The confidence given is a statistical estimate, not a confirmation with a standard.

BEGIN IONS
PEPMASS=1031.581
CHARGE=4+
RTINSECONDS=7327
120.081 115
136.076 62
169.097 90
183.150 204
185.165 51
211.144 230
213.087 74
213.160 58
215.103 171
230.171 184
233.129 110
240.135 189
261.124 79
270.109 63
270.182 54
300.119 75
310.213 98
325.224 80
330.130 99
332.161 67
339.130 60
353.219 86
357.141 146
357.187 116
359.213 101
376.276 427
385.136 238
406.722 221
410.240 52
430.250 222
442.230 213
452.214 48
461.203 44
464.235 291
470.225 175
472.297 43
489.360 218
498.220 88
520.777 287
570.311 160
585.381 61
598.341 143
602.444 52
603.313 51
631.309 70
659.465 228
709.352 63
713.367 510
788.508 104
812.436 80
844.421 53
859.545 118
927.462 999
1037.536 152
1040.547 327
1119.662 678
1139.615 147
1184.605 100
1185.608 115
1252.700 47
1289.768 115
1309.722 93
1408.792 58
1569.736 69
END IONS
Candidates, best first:
* (+229.16)-EAPADVDLVLGVPDSGIPAAIGFSEALGIPYAEGLIK(+229.16) (90%)
Modifications: a TMT 6/10/11-plex tag on the N-terminus and a TMT 6/10/11-plex tag on K37
Molecular formula: C184[13C]8H306N40[15N]2O57
Calculated mass: 4122.2546 Da
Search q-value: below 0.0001
Protein: Amidophosphoribosyltransferase (purF, Q55038)
Protein's organism: Synechococcus elongatus
Order taken from the database: P3-A4, P13-L27, G28-I29, P30-Y31
Assigned peaks: b7 at 927.462, y8 at 1119.662, b5 at 713.367, y1 at 376.276, b8 at 1040.547, int(IP) at 211.144, y4 at 659.465, b2 at 430.250, y2 at 489.360, int(IP-CO) at 183.150, int(APA) at 240.135, tag ion at 230.171, int(PDSGI) at 470.225, int(DV) at 215.103, b9 at 1139.615, int(PDSG) at 357.141, b4 at 598.341, y6 at 859.545, y10 at 1289.768, immonium F at 120.081, int(PY-CO) at 233.129, y5 at 788.508, b1 at 359.213, int(DVD) at 330.130, b11 at 1309.722, int(AP) at 169.097, int(PADVD) at 498.220, int(IPAA) at 353.219, b6 at 812.436, int(PY) at 261.124, int(PDS) at 300.119, int(PD) at 213.087, int(PYAEGL) at 631.309, int(PYA) at 332.161, immonium Y at 136.076, int(LV) at 213.160, b12 at 1408.792, int(VLG) at 270.182, y3 at 602.444, int(PAAIG) at 410.240, int(LV-CO) at 185.165, b10 at 1252.700, int(PYAE) at 461.203

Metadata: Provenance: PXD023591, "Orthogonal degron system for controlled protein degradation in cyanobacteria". Organism: Synechococcus elongatus PCC 7942 = FACHB-805. The sample: strain: PCC 7942; method: TMT labelling, nanoLC-MS/MS Q Exactive HF-X, HCD DDA; mixed conditions: uninduced, 2 h induced, 4 h induced degron system (3 replicates each). The enzyme used for digestion was trypsin.